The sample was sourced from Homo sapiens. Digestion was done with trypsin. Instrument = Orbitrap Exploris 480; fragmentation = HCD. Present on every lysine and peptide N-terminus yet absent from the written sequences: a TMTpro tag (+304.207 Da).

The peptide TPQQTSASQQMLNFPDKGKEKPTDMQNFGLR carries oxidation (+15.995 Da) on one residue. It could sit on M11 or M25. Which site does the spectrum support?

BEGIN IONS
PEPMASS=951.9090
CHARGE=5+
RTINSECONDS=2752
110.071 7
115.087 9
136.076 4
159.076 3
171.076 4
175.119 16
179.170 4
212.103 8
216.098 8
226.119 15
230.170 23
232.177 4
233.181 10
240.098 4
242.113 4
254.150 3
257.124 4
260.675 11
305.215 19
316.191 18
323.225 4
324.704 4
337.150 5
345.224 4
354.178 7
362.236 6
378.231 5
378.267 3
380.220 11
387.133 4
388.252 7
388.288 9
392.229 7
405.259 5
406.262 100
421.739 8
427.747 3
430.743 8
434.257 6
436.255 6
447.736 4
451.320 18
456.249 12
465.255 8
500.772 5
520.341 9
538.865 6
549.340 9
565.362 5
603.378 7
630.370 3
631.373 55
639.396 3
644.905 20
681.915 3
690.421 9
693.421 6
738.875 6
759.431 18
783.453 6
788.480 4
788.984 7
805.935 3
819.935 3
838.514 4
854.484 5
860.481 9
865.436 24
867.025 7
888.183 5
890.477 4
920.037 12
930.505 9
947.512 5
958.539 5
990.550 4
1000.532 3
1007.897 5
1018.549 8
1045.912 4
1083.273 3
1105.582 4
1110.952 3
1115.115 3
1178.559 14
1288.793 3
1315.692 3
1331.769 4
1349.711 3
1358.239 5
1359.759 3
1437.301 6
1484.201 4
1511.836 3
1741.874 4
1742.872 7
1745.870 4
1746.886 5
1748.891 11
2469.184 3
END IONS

The site is M11: TPQQTSASQQM(+15.99)LNFPDKGKEKPTDMQNFGLR. Take y7 at 865.436, y10 at 1178.559 and y17++ at 1437.301: this evidence fits M11 and not M25.

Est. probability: 0.99
Peaks accounted for: 175.119 y1, 305.215 tag ion, 345.224 y3, 354.178 internal PQQ, 378.267 a1, 406.262 b1, 603.378 a3, 631.373 b3, 759.431 b4, 805.935 y11++, 860.481 b5, 865.436 y7, 947.512 b6, 958.539 y17+++, 990.550 a7, 1000.532 b7-H2O, 1018.549 b7, 1083.273 y20+++, 1105.582 b8, 1115.115 y14++, 1178.559 y10, 1437.301 y17++